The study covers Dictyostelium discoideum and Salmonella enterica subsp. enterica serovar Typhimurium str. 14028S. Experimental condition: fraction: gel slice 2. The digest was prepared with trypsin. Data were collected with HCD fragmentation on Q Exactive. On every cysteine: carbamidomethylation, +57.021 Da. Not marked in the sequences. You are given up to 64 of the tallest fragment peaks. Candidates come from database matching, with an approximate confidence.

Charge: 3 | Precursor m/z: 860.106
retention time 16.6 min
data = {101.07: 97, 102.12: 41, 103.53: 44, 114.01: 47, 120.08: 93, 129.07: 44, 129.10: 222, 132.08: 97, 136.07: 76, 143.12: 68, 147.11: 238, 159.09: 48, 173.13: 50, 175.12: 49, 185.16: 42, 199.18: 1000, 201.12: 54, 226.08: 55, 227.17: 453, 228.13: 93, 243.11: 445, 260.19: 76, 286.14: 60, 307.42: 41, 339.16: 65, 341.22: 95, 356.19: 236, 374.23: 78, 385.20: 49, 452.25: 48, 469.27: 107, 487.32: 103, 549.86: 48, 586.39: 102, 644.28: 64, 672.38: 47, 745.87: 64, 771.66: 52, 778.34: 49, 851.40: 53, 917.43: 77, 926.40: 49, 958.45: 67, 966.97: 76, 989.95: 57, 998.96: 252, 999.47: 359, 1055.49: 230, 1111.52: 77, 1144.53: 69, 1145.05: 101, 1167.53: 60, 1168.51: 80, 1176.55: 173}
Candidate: IINQLYNQTHFEM(+15.99)TQDVLNLK, 99%
Mods: oxidation on M13; Chemical formula: C114H180N30O36S; Calculated monoisotopic mass: 2577.2897 Da; Intensity explained: 66%; Bond coverage: 11 of 20; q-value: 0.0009; Neutral mass: 2577.296 Da; Stretches of unproven order: N7-T9, H10-D16
Annotation:
101.07,immonium Q
120.08,immonium F
129.10,y1-H2O
136.07,immonium Y
147.11,y1
199.18,a2
227.17,b2
228.13,int. IN
243.11,int. NQ
260.19,y2
341.22,b3
356.19,int. INQ
374.23,y3
452.25,b4-NH3
469.27,b4
487.32,y4
586.39,y5
745.87,y12++
851.40,y14-H2O++
917.43,y15++
966.97,y16-CH4SO++
989.95,y16-H2O++
998.96,y16++
1176.55,y19++